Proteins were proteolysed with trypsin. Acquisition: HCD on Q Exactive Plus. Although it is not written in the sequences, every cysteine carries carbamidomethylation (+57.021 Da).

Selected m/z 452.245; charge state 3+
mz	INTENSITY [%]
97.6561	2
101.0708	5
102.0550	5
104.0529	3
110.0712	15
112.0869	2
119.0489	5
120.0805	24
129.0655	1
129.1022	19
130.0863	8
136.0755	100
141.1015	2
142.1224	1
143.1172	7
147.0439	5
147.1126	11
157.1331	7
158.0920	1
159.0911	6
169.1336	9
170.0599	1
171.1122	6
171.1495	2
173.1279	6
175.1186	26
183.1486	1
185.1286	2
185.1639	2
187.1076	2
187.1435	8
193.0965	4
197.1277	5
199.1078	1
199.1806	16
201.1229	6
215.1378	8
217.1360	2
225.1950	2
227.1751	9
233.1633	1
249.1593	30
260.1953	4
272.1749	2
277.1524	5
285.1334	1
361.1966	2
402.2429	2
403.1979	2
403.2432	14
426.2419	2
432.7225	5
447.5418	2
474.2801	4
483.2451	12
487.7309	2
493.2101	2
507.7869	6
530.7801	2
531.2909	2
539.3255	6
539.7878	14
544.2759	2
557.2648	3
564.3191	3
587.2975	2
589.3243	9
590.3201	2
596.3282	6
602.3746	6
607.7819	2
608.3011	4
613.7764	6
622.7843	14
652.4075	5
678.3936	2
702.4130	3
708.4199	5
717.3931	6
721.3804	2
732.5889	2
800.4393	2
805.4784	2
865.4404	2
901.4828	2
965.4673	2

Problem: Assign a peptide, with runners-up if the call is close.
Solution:
1. YLLTM[Oxidation]DKLWR, 0.99

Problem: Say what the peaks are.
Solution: 175.1186 [y1 +R], 361.1966 [y2 +W], 474.2801 [y3 +L], 602.3746 [y4 +K], 432.7225 [y6 2+ +M[Oxidation]D], 483.2451 [y7 2+ +T], 539.7878 [y8 2+ +L], 596.3282 [y9 2+ +L], 277.1524 [b2 +YL], 158.0920 [y1-NH3], 800.4393 [y6-CH4SO], 901.4828 [y7-CH4SO], 507.7869 [y8-CH4SO 2+], 530.7801 [y8-H2O 2+], 249.1593 [a2], 187.1435 [internal LT-CO], 197.1277 [internal LT-H2O], 199.1806 [internal LL-CO], 215.1378 [internal LT], 227.1751 [internal LL], 104.0529 [imm. M], 112.0869 [imm. R-NH3], 136.0755 [imm. Y], 159.0911 [imm. W]

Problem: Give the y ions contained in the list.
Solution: y1, y2, y3, y4, y6, y7, y8 and y9.